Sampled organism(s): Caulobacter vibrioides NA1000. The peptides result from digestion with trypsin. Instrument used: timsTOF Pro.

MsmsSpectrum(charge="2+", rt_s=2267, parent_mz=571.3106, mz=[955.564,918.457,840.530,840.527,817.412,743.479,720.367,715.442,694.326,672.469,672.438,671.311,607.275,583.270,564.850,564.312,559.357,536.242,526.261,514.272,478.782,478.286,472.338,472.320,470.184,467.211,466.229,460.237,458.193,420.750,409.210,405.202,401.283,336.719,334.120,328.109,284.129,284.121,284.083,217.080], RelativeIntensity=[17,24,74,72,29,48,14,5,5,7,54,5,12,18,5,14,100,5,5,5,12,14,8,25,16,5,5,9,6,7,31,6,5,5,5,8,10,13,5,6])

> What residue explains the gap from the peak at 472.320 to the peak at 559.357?
The match is serine (S): gap 87.037, residue mass 87.032.

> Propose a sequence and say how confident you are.
GEDPAISALIR
Estimated probability: 0.99

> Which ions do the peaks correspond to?
y3+ (401.283); y4+ (472.320); y5+ (559.357); y6+ (672.438); y6++ (336.719); y7+ (743.479); y8+ (840.530); y9+ (955.564); y9++ (478.286); b5+ (470.184); b6+ (583.270); b3-H2O+ (284.083); internal-DPA (284.121)

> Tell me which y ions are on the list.
y3, y4, y5, y6, y7, y8 and y9.

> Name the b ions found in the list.
b5 and b6.

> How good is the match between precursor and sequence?
Calculated m/z 571.3142 implies an error of -6.3 ppm.

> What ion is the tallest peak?
The ion y5+ accounts for m/z 559.357: the last 5 residues (SALIR), charge 1+.